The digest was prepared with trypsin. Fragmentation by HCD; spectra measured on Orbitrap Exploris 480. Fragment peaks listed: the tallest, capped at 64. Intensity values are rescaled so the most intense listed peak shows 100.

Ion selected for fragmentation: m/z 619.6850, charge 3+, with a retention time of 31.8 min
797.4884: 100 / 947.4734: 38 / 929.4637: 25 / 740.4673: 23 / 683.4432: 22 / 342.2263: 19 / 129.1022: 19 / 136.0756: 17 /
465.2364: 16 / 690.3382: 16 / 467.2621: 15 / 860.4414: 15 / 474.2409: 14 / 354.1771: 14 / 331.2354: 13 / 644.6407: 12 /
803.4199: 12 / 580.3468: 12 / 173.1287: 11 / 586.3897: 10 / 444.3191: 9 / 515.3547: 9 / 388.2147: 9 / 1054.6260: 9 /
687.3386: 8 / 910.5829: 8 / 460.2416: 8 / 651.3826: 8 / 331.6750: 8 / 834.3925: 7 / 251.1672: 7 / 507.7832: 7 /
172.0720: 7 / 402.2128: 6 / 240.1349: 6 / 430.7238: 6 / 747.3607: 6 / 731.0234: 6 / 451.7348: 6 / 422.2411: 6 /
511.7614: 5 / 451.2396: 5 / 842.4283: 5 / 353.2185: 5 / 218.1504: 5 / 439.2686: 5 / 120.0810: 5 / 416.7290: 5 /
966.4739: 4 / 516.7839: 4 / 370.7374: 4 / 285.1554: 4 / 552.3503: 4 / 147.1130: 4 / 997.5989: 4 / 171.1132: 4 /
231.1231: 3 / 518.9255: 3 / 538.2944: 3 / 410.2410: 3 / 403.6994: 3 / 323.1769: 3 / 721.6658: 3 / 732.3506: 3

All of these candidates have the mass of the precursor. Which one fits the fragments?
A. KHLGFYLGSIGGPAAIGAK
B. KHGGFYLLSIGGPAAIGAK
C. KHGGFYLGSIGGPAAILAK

Candidate C.

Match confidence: 99%
Peak identities: immonium F (120.08) | y1-H2O (129.10) | immonium Y (136.08) | y1 (147.11) | int(LG) (171.11) | y2 (218.15) | int(PAA) (240.13) | y3 (331.24) | y7++ (342.23) | int(PAAI) (353.22) | y8++ (370.74) | b7++ (402.21) | b8++ (430.72) | y4 (444.32) | b9-H2O++ (465.24) | b9++ (474.24) | y5 (515.35) | y6 (586.39) | y7 (683.44) | b6 (690.34) | y8 (740.47) | y9 (797.49) | b7 (803.42) | b8-H2O (842.43) | b8 (860.44) | b9-H2O (929.46) | b9 (947.47) | y11 (997.60) | y12 (1054.63)